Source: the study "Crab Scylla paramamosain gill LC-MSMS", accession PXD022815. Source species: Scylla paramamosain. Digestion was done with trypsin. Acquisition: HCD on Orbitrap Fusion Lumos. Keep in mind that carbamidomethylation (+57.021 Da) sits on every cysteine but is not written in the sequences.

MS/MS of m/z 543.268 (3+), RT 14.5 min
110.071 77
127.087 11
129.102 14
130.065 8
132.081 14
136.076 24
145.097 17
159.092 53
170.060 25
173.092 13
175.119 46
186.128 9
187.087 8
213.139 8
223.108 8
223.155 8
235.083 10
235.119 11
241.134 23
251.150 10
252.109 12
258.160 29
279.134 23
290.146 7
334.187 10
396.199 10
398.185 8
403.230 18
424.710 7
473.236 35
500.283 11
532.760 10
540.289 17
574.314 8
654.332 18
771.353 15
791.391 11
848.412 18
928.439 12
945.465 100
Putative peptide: WVM[+15.9949]LHPGHNHLDR 99%
Modified residues: oxidation on M3 | Molecular formula: C72H106N24O18S | Monoisotopic mass: 1626.7838 Da | Explained intensity: 67% | Protein: Tyrosinase copper-binding domain-containing protein (O3P69_015327, A0AAW0T6A2) | Species: Scylla paramamosain | Specificity: one end was not made by the enzyme
Peak annotations:
* 110.07 = H immonium
* 159.09 = W immonium
* 175.12 = y(1)
* 223.16 = int(LH-CO)
* 235.12 = int(HP)
* 251.15 = int(LH)
* 252.11 = int(HN)
* 258.16 = a(2)
* 290.15 = y(2)
* 396.20 = y(6)++
* 398.19 = int(M[+15.9949]LH)
* 403.23 = y(3)
* 424.71 = y(7)++
* 473.24 = y(8)++
* 532.76 = y(9)-H2O++
* 540.29 = y(4)
* 654.33 = y(5)
* 791.39 = y(6)
* 848.41 = y(7)
* 928.44 = y(8)-NH3
* 945.47 = y(8)